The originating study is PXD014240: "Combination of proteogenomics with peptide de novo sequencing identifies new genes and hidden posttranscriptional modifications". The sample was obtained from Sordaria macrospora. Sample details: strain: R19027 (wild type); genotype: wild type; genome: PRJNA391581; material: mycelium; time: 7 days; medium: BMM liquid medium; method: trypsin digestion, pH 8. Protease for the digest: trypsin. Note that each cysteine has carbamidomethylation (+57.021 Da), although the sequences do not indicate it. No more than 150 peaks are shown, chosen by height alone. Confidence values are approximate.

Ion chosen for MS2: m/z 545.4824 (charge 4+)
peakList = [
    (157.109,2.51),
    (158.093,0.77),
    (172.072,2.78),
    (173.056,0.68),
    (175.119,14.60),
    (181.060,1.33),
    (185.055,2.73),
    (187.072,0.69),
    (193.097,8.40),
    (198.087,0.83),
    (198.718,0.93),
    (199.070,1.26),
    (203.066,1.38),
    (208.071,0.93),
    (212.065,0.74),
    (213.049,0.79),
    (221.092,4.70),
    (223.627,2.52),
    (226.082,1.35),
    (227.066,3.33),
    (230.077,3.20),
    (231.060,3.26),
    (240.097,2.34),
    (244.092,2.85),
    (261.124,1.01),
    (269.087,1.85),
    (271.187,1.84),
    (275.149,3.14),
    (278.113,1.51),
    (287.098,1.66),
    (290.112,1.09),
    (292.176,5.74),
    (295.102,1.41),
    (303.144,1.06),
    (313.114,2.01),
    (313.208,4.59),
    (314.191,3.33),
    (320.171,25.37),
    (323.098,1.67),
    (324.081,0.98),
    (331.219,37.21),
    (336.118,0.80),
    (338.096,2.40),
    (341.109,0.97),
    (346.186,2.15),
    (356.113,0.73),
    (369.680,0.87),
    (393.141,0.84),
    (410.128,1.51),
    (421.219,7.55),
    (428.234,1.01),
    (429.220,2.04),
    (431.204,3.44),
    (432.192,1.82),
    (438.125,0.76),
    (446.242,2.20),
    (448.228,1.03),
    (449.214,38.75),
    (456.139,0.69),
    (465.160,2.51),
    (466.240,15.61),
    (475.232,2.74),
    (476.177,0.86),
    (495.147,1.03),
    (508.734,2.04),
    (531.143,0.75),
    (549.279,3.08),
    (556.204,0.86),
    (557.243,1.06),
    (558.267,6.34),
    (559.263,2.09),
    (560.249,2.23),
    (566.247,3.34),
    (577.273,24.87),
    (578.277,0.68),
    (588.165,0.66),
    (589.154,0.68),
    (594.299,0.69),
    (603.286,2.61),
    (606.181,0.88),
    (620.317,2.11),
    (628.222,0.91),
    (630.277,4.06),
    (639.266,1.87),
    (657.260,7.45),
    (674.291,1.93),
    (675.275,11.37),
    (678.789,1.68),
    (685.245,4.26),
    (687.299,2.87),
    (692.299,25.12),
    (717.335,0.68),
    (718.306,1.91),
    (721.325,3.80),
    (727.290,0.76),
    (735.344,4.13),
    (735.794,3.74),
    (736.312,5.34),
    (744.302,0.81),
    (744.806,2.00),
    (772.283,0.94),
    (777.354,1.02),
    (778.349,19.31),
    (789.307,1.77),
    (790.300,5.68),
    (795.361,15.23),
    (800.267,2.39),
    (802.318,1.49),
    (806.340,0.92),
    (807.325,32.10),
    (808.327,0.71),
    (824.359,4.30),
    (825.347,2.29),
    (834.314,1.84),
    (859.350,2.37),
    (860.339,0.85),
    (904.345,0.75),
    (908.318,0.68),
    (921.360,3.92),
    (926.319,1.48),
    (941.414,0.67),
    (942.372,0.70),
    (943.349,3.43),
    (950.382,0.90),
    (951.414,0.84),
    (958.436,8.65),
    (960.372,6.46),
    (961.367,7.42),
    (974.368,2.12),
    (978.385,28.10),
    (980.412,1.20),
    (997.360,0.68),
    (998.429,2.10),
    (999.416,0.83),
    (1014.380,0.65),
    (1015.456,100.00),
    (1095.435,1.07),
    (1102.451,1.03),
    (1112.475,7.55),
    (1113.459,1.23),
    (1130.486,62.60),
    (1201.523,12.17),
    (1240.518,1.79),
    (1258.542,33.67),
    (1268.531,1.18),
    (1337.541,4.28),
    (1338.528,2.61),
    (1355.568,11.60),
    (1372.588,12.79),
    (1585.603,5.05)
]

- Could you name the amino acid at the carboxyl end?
  Residue: arginine (R).

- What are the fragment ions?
  y_1 +R = 175.119, y_2 +R = 331.219, y_3 +D = 446.242, y_3(2+) = 223.627, y_5(2+) +YE = 369.680, y_7 +YG = 958.436, y_8 +G = 1015.456, y_9 +D = 1130.486, y_10 +A = 1201.523, y_11 +G = 1258.542, y_12 +N = 1372.588, y_13(2+) +D = 744.302, b_2 +RY = 320.171, b_3 +E = 449.214, b_4 +Q = 577.273, b_5 +D = 692.299, b_6 +D = 807.325, b_7 +N = 921.360, b_8 +G = 978.385, y_1-18 = 157.109, y_1-17 = 158.093, y_2-18 = 313.208, y_2-17 = 314.191, y_3-18 = 428.234, y_3-17 = 429.220, y_4-17 = 558.267, y_5-17 = 721.325, y_6-18 = 777.354, y_6-17 = 778.349, y_7-17 = 941.414, y_8-17 = 998.429, y_9-18 = 1112.475, y_9-17 = 1113.459, y_12-17 = 1355.568, y_13-17(2+) = 735.794, y_14-17 = 1585.603, b_2-17 = 303.144, b_3-18 = 431.204, b_3-17 = 432.192, b_4-18 = 559.263, b_4-17 = 560.249, b_5-18 = 674.291, b_5-17 = 675.275, b_6-18 = 789.307, b_6-17 = 790.300, b_7-17 = 904.345, b_8-18 = 960.372, b_8-17 = 961.367, a_2 = 292.176, a_3 = 421.219, a_4 = 549.279, NG internal = 172.072, DG internal = 173.056, AD internal = 187.072, GY-28 internal = 193.097, DD-28 internal = 203.066, GY internal = 221.092, DN internal = 230.077, DD internal = 231.060, QD internal = 244.092, GYG internal = 278.113, DNG internal = 287.098, DGY internal = 336.118, DGYG internal = 393.141, GYED internal = 465.160, b_4 13C = 578.277, b_6 13C = 808.327

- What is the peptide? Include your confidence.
  RYEQDDNGADGYGYEDRR - 0.99